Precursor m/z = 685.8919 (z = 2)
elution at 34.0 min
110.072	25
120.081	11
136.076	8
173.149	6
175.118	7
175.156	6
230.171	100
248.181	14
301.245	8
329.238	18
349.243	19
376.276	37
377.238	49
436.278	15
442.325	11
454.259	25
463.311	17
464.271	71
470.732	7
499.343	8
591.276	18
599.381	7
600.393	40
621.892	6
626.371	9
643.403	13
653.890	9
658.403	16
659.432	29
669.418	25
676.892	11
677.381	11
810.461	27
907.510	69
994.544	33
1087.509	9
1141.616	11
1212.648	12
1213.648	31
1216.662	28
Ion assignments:
| m/z | ion |
|---|---|
| 376.276 | y1 |
| 463.311 | y2 |
| 626.371 | y3 |
| 810.461 | y5 |
| 907.510 | y6 |
| 454.259 | y6²⁺ |
| 994.544 | y7 |
| 377.238 | b1 |
| 464.271 | b2 |
| 349.243 | a1 |
| 436.278 | a2 |
| 676.892 | p-H2O²⁺ |
| 677.381 | p-NH3²⁺ |
| 120.081 | Imm-F |
| 136.076 | Imm-Y |
| 230.171 | whole tag |
Candidate: (+229.16)-FSPPSYSK(+229.16)
Certainty: secure
Modifications: a TMT 6/10/11-plex tag on the N-terminus and a TMT 6/10/11-plex tag on K8
Formula: C59[13C]8H101N11[15N]2O17
Precursor mass error: +3.3 ppm
Matched intensity: 59%
Bond coverage: 6 of 7
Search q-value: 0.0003
Precursor neutral mass: 1369.769 Da
Stretches of unproven order: P4-S5

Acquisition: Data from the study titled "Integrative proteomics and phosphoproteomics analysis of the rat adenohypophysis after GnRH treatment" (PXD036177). The specimen is from Rattus norvegicus. The sample: material: adenohypophysis; multiplexed conditions: negative control and GnRH (gonadorelin) treated. The peptides come from proteins digested with trypsin. Instrument: Q Exactive HF; fragmentation: HCD.